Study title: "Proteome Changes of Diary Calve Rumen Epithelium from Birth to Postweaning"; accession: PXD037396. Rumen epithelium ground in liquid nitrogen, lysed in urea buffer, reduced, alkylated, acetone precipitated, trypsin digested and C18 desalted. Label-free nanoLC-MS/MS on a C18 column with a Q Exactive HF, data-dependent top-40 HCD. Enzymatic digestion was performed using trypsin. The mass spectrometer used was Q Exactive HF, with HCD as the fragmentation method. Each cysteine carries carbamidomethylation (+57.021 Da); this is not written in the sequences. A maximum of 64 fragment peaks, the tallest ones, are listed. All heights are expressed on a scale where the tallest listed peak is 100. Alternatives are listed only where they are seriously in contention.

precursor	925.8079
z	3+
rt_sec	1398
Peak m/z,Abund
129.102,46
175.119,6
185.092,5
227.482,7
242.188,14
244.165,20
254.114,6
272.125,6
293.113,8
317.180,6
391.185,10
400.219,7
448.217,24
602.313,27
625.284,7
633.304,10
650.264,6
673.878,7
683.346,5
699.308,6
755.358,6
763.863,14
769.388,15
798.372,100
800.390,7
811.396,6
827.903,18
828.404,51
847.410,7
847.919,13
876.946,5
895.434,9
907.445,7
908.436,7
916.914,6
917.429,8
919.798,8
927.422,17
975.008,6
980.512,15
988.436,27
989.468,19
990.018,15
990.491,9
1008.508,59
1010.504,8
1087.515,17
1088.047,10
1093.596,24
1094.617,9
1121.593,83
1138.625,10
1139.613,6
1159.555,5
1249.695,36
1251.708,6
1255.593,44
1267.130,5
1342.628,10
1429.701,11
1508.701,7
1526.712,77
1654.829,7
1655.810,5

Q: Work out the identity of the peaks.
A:
ion	m/z
y_2	244.165
y_6	602.313
y_8	828.404
y_9	988.436
y_10	1087.515
y_12	1255.593
y_13	1342.628
y_15	1526.712
y_15^2+	763.863
y_16	1654.829
y_16^2+	827.903
b_7	683.346
b_8	798.372
b_9	895.434
b_9^2+	448.217
b_10	1008.508
b_11	1121.593
b_12	1249.695
b_13^2+	673.878
y_1-H2O	129.102
y_4-H2O	400.219
y_15-H2O	1508.701
y_15-NH3^2+	755.358
y_19-H2O^2+	980.512
b_10-H2O	990.491
a_11	1093.596
parent-H2O^3+	919.798
internal PS	185.092
internal IK	242.188
internal PSS-H2O	254.114
internal PSS	272.125

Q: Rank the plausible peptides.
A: RPTPGSSDPLIKPSSPAVCPEPSSSPK (0.99)

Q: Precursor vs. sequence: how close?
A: With a calculated m/z of 925.8042, the error comes to +4.0 ppm.

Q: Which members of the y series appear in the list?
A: y2, y6, y8, y9, y10, y12, y13, y15 and y16.